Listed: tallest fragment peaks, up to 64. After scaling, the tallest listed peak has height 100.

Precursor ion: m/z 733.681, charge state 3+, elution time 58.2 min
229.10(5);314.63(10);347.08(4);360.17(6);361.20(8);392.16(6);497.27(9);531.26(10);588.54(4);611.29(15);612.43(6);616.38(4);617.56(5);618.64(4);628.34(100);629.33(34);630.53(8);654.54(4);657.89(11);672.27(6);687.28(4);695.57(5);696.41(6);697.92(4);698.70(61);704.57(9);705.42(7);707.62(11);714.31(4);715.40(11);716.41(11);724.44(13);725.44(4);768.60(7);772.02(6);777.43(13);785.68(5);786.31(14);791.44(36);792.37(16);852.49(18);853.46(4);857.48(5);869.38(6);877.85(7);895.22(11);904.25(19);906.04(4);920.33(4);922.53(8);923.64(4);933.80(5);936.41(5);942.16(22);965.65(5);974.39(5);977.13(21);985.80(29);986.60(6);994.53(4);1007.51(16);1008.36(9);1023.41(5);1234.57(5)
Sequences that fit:
- K(+57.02)MEGDLNEMEIQLNHANR, probability 55%
- (+57.02)-KMEGDLNEMEIQLNHANR, probability 30%
Neutral mass: 2198.021 Da
Annotation (first sequence): 360.17 (y3), 497.27 (y4), 611.29 (y5), 612.43 (y5 isotope), 628.34 (y16^3+), 714.31 (b6-NH3), 724.44 (y6), 725.44 (y6 isotope), 786.31 (b13-H2O^2+ or b13-NH3^2+), 791.44 (y13^2+), 852.49 (y7), 853.46 (y7 isotope), 942.16 (y16^2+), 965.65 (y8), 974.39 (b8), 1007.51 (y17^2+), 1234.57 (b10)

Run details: This one is from Mus musculus. Proteomic study of mouse soleus muscle under altered gravity (spaceflight, hypergravity and hindlimb unloading) to find gravity-responsive proteins linked to muscle and bone loss. Muscles from male C57BL/6J mice were analysed against matched controls, and soluble and insoluble protein fractions appear to have been measured separately. Digested with trypsin. Measured on LTQ Orbitrap Elite (CID). MS2 resolution: low (0.5 m/z tolerance).